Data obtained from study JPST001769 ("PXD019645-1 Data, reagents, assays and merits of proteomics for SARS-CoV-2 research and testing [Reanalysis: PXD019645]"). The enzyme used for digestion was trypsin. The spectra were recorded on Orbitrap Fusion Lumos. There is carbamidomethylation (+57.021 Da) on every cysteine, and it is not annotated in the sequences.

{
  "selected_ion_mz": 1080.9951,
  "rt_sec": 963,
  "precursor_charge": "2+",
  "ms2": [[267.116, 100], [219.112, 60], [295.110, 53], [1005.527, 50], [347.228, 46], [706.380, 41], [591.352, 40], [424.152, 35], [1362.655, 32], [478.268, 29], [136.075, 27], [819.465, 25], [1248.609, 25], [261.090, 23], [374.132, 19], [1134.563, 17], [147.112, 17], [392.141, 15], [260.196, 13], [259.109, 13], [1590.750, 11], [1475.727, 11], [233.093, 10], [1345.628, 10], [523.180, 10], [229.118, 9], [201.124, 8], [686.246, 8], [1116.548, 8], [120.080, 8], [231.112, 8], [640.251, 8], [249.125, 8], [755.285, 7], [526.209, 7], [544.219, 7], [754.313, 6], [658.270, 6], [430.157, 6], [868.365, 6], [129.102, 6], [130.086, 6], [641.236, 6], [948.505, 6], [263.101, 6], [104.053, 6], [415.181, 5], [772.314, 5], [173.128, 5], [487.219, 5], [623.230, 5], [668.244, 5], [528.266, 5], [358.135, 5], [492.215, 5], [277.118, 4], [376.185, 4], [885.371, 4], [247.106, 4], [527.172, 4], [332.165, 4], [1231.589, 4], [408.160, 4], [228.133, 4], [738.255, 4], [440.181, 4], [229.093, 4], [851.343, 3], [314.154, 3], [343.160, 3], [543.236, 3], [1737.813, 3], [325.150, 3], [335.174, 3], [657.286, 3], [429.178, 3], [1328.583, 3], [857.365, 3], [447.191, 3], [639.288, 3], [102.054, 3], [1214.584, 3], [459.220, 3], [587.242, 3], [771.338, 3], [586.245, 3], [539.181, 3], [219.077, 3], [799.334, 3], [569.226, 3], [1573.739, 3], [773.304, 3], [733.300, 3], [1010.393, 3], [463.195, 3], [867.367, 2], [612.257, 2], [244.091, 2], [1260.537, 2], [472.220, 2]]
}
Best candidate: YMEFDLNNEGEIDLMSLK
How sure: near certain
Modifications: none
Chemical formula: C94H145N21O33S2
Monoisotopic mass: 2159.9755 Da
Mass error: +0.1 ppm
Share of listed intensity explained: 77%
Bonds covered: 16 of 17
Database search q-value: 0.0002
Stretches of unproven order: Y1-M2
Peak annotations: 147.112 [y1], 260.196 [y2], 347.228 [y3], 478.268 [y4], 591.352 [y5], 706.380 [y6], 819.465 [y7], 948.505 [y8], 1005.527 [y9], 1134.563 [y10], 1248.609 [y11], 1362.655 [y12], 1475.727 [y13], 1590.750 [y14], 295.110 [b2], 424.152 [b3], 686.246 [b5], 799.334 [b6], 129.102 [y1-H2O], 130.086 [y1-NH3], 1116.548 [y10-H2O], 1231.589 [y11-NH3], 1345.628 [y12-NH3], 1573.739 [y14-NH3], 668.244 [b5-H2O], 1010.393 [b8-NH3], 267.116 [a2], 771.338 [a6], 173.128 [internal SL-CO], 201.124 [internal SL], 219.077 [internal MS], 228.133 [internal LN], 229.093 [internal NN], 229.118 [internal DL], 233.093 [internal ME-CO], 244.091 [internal NE], 249.125 [internal EF-CO], 259.109 [internal EF-H2O], 261.090 [internal ME], 263.101 [internal FD], 277.118 [internal EF], 314.154 [internal LMS-H2O], 332.165 [internal LMS], 343.160 [internal DLN], 358.135 [internal NNE], 374.132 [internal EFD-H2O], 376.185 [internal FDL], 392.141 [internal EFD], 408.160 [internal MEF], 415.181 [internal GEID], 430.157 [internal NEGE], 447.191 [internal DLMS], 102.054 [immonium E], 104.053 [immonium M], 120.080 [immonium F], 136.075 [immonium Y]